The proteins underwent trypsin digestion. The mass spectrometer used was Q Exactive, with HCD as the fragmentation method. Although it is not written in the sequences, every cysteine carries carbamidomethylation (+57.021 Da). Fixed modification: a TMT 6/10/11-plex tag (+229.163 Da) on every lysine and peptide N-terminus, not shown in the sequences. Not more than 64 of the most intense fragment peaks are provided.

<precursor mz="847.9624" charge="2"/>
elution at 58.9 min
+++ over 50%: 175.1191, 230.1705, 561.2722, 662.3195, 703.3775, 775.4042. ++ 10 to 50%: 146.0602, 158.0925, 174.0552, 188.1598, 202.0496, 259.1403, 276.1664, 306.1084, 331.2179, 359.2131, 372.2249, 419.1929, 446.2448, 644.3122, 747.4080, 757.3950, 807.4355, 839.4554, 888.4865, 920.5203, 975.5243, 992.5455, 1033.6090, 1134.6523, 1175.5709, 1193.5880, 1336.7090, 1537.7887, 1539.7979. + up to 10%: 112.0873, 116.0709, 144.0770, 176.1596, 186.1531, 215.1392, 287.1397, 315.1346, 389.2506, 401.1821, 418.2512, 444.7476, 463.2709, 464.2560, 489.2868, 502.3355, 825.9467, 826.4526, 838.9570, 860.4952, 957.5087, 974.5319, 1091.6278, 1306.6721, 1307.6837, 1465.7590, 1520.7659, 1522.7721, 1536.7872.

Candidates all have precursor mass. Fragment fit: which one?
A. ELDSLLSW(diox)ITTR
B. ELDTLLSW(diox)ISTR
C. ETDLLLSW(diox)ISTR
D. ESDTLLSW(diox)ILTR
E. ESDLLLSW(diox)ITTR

The answer is D, ESDTLLSW(diox)ILTR.

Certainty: fairly high, 90%
Assignments:
561.2722: b(3)
230.1705: tag ion
175.1191: y(1)
703.3775: y(5)-NH3
775.4042: b(5)
662.3195: b(4)
331.2179: a(1)
359.2131: b(1)
1134.6523: y(9)
888.4865: b(6)
306.1084: internal SW(diox)
158.0925: y(1)-NH3
1336.7090: y(11)
446.2448: b(2)
259.1403: y(2)-NH3
807.4355: y(6)
1193.5880: b(8)
747.4080: a(5)
276.1664: y(2)
975.5243: b(7)
419.1929: internal LSW(diox)
1175.5709: b(8)-H2O
1033.6090: y(8)
920.5203: y(7)
757.3950: b(5)-H2O
372.2249: y(3)-NH3
839.4554: parent-NH3^2
644.3122: b(4)-H2O
215.1392: internal TL
389.2506: y(3)
418.2512: a(2)
957.5087: b(7)-H2O
112.0873: immonium R-NH3
502.3355: y(4)
1307.6837: b(9) isotope
838.9570: parent-H2O^2
1306.6721: b(9)
401.1821: internal LSW(diox)-H2O
860.4952: a(6)